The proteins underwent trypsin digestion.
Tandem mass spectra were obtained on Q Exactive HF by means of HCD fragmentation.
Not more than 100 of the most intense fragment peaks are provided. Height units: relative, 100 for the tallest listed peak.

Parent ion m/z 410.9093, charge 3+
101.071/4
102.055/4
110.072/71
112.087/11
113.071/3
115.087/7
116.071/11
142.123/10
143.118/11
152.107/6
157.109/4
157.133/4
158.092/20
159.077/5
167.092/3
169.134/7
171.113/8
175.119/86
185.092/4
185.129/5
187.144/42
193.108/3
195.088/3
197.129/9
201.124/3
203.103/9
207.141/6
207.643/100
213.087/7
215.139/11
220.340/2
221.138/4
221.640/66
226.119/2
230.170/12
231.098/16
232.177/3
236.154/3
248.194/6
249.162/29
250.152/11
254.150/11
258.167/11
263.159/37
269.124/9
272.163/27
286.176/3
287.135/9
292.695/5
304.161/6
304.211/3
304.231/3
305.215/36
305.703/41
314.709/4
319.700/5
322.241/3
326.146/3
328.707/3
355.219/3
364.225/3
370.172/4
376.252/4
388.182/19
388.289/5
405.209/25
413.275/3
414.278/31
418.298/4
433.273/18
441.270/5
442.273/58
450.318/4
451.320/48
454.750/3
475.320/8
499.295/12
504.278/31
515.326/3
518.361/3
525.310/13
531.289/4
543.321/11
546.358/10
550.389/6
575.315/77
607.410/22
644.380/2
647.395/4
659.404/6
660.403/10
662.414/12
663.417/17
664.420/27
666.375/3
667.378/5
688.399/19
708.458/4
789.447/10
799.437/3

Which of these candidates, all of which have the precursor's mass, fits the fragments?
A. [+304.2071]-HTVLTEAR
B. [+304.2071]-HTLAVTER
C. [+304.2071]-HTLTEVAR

Candidate B. The b and y ion matches total 7 for A, 13 for B and 9 for C.

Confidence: firm, 99%
Identified fragments: 175.12 = y1, 575.32 = y5, 110.07 = H immonium, 221.64 = b1²⁺, 442.27 = b1, 187.14 = internal-TL-CO, 263.16 = b2-H2O²⁺, 305.22 = tag ion, 504.28 = y4, 414.28 = a1, 272.16 = b2²⁺, 405.21 = y3, 158.09 = y1-NH3, 688.40 = y6, 388.18 = y3-NH3, 231.10 = internal-TE, 525.31 = b2-H2O, 215.14 = internal-TL, 543.32 = b2, 143.12 = internal-AV-CO, 112.09 = R-NH3 immonium, 789.45 = y7, 203.10 = internal-TE-CO, 287.14 = y2-NH3, 197.13 = internal-TL-H2O, 171.11 = internal-AV, 213.09 = internal-TE-H2O, 304.16 = y2, 319.70 = b3-H2O²⁺, 185.13 = internal-LA, 157.11 = y1-H2O, 157.13 = internal-LA-CO, 102.06 = E immonium, 515.33 = a2, 286.18 = internal-TLA, 355.22 = b4-H2O²⁺, 364.23 = b4²⁺, 201.12 = internal-VT, 328.71 = b3²⁺